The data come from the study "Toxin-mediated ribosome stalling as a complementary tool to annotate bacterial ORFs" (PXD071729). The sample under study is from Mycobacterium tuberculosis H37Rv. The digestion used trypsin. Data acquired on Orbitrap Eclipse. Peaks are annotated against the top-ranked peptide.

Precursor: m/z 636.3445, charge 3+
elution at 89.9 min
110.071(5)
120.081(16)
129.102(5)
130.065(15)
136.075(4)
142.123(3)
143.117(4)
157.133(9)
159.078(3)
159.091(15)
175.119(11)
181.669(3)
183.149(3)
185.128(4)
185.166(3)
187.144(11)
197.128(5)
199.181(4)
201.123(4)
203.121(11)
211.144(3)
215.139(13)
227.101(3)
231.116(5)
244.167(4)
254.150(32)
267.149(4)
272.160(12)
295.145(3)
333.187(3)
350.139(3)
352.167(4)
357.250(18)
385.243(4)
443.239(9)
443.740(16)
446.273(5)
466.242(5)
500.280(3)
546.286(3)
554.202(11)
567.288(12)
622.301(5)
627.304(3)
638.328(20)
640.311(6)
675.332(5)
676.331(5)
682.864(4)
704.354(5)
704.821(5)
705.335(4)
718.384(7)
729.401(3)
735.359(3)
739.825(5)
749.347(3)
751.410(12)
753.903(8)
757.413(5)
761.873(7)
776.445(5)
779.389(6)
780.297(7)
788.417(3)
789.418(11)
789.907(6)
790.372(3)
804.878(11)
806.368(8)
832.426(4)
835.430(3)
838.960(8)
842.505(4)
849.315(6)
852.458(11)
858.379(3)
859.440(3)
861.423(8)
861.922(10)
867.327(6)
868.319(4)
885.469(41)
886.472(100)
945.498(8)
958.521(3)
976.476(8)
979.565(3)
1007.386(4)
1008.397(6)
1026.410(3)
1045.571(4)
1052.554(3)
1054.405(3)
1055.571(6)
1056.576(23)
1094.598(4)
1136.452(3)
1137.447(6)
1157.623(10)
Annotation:
  175.119 y1
  842.505 y8
  979.565 y9
  1094.598 y10
  682.864 y13^2
  718.384 y14^2
  753.903 y15^2
  789.418 y16^2
  838.960 y17^2
  231.116 b2
  203.121 a2
  110.071 imm. H
Possible sequences:
* MVVAAAGNVDHDGLVALVR	0.90
Mods: none
Formula: C82H139N25O25S
Share of listed intensity explained: 10%
Cleavages seen: 9 of 18
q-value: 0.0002
Looks chimeric with: ITGLPLEEIER (2+, m/z 635.36): b2 215.139, b3 272.160, b4 385.243, y4 546.286, y5 675.332, y6 788.417, y7 885.469, y9 1055.571